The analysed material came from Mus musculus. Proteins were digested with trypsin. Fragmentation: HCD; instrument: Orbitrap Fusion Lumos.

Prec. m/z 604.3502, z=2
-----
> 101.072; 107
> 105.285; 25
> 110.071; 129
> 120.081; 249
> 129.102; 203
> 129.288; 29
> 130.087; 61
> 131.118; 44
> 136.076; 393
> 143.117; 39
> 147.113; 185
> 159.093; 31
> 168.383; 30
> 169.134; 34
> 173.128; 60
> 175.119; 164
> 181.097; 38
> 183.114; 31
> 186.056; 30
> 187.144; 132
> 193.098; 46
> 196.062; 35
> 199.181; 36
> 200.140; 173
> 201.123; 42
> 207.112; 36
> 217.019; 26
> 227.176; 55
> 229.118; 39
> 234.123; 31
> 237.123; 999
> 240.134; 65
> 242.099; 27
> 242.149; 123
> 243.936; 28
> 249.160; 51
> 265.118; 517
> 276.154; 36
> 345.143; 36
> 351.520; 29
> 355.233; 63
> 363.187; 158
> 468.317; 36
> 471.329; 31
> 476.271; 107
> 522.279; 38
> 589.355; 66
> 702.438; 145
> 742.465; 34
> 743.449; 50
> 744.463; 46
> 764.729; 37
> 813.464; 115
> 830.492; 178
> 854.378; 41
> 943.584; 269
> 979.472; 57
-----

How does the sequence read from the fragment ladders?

Precursor m/z 604.3502, charge 2+, neutral mass 1206.686 Da.

The y series is read from the C-terminus and starts from water plus a proton (19.018):
y1 147.113: +128.095 = K
y2 276.154: +129.041 = E
y3 363.187: +87.033 = S
y4 476.271: +113.084 = L/I
y5 589.355: +113.084 = L/I
y6 702.438: +113.083 = L/I
y7 830.492: +128.054 = Q
y8 943.584: +113.092 = L/I
What remains between the final y ion and the whole peptide (MH+)? 264.11 = possibly T + Y (order not shown)

Combined: (264.11 Da)LQLLLSEK. These steps give only the mass of each gap. Read L as L or I.

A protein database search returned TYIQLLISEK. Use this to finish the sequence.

The gap of 264.11 is TY, calculated 264.111.
Total: 1206.686 Da calculated, 1206.686 Da from the precursor.

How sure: 0.99
Fragment annotation:
101.072 Q immonium
129.102 y1-H2O
130.087 y1-NH3
136.076 Y immonium
147.113 y1
173.128 internal IS-CO
183.114 internal IS-H2O
199.181 internal LL-CO
201.123 internal IS
227.176 internal LL
237.123 a2
242.149 internal IQ
265.118 b2
276.154 y2
355.233 internal IQL
363.187 y3
468.317 internal IQLL
476.271 y4
589.355 y5
702.438 y6
813.464 y7-NH3
830.492 y7
943.584 y8